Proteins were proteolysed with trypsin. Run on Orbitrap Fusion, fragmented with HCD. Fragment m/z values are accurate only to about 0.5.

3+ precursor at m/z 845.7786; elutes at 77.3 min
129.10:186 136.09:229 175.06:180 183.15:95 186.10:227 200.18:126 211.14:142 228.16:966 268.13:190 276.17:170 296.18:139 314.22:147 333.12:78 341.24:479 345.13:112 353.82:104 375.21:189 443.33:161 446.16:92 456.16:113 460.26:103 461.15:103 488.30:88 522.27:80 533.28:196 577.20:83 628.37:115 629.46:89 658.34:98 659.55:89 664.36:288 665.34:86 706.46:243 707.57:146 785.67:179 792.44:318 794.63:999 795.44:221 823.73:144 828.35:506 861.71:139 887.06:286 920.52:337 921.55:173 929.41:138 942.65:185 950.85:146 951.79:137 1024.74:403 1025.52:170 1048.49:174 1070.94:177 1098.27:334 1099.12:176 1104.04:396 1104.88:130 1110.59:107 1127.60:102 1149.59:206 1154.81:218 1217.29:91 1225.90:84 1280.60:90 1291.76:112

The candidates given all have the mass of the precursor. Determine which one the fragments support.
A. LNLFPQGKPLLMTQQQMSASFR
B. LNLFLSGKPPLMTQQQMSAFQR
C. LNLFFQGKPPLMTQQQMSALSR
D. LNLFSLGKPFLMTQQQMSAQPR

(C)

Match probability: 0.99
Marked peaks: y1 at 175.06, a2 at 200.18, b2-NH3 at 211.14, b2 at 228.16, y6++ at 333.12, b3 at 341.24, y3 at 375.21, y4 at 446.16, a4 at 460.26, b4 at 488.30, y5 at 533.28, b11++ at 628.37, y6 at 664.36, y6 13C at 665.34, y7 at 792.44, y14++ at 794.63, y16++ at 887.06, y8 at 920.52, y8 13C at 921.55, y18++ at 1024.74, y9 at 1048.49, y19++ at 1098.27, y10 at 1149.59, y20++ at 1154.81, y11 at 1280.60